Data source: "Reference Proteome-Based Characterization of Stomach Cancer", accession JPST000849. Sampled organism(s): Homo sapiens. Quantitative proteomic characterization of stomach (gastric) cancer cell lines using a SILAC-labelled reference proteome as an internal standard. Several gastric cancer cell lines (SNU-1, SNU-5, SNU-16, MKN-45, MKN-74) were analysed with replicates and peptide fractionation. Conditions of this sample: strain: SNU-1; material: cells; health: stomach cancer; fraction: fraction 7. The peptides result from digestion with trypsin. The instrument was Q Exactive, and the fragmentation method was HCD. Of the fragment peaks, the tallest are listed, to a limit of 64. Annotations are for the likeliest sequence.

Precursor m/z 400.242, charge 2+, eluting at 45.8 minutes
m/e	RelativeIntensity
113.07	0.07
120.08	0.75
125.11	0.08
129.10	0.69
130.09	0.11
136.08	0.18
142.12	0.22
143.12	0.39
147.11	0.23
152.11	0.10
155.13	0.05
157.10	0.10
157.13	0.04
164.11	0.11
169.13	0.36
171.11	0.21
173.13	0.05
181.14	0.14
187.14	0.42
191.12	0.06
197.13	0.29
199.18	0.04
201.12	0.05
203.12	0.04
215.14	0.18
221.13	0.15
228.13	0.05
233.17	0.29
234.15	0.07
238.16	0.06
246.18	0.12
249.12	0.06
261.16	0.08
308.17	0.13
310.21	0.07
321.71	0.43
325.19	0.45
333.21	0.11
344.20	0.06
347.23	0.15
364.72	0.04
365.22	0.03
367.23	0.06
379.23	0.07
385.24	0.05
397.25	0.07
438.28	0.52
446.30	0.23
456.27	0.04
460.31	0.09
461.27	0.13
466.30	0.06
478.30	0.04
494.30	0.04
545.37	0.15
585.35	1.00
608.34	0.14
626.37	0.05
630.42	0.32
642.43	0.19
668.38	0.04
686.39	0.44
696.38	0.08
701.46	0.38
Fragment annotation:
- y1+ +R(+6.02), 181.14
- y2+ +G, 238.16
- y3+ +S, 325.19
- y4+ +I, 438.28
- y5+ +F, 585.35
- y6+ +T, 686.39
- b2+ +LT, 215.14
- y1-NH3+, 164.11
- y3-NH3+, 308.17
- y6-H2O+, 668.38
- b2-H2O+, 197.13
- b3-H2O+, 344.20
- a2+, 187.14
- int. IS-CO, 173.13
- int. IS, 201.12
- int. TF-CO, 221.13
- int. FI-CO, 233.17
- int. TF, 249.12
- int. FI, 261.16
- imm(F), 120.08
Plausible peptides:
#1 LTFISGR(+6.02) (confidence 99%)
Theoretical neutral mass: 798.4695 Da
Explained intensity: 46%
Cleavages seen: 6 of 6
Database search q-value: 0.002